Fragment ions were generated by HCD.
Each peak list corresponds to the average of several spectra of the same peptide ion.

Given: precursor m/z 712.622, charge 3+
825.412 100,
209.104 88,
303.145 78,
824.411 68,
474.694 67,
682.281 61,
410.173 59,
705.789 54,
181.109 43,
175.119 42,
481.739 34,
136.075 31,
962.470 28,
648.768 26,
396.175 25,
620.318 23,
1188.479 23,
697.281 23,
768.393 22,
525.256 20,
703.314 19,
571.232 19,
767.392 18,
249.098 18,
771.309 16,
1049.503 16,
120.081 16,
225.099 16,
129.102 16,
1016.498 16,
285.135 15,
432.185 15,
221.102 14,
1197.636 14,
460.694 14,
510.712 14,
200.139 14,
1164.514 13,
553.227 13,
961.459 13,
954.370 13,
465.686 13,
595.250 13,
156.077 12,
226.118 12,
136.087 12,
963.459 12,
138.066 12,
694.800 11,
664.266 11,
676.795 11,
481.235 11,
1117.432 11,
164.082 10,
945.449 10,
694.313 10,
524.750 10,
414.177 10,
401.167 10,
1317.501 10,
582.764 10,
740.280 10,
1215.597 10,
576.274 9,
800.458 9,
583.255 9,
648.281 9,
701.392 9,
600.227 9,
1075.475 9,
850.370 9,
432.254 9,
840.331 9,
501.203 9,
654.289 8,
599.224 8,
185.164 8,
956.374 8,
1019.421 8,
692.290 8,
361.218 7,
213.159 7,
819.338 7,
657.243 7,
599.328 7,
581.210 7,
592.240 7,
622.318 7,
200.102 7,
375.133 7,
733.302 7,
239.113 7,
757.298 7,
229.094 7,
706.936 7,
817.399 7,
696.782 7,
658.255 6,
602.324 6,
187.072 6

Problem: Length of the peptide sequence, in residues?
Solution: A total of 17 residues.

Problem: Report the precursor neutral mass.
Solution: From (m/z − 1.00728) × 3 we get 2134.844 Da.

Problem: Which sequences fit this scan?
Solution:
- HATENEHEAYNNMYEHF - 0.99

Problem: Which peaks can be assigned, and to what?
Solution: 120.081 imm F, 136.075 imm Y, 181.109 a2, 209.104 b2, 229.094 internal-NN, 285.135 y2-H2O, 303.145 y2, 401.167 b7-H2O^2+, 410.173 b7^2+, 414.177 y3-H2O, 432.185 y3, 465.686 b8-H2O^2+, 474.694 b8^2+, 501.203 b9-H2O^2+, 553.227 b5, 595.250 y4, 648.768 b11^2+, 654.289 a6, 664.266 b6-H2O, 682.281 b6, 696.782 b12-H2O^2+, 697.281 b12-NH3^2+, 705.789 b12^2+, 706.936 parent-NH3^3+, 771.309 b13^2+, 819.338 b7, 840.331 y6, 954.370 y7, 1019.421 b9, 1117.432 y8, 1188.479 y9, 1317.501 y10

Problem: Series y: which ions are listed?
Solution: y2, y3, y4, y6, y7, y8, y9 and y10.

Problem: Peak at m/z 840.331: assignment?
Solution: The signal at m/z 840.331 is annotated y6: the last 6 residues (NMYEHF), charge 1+.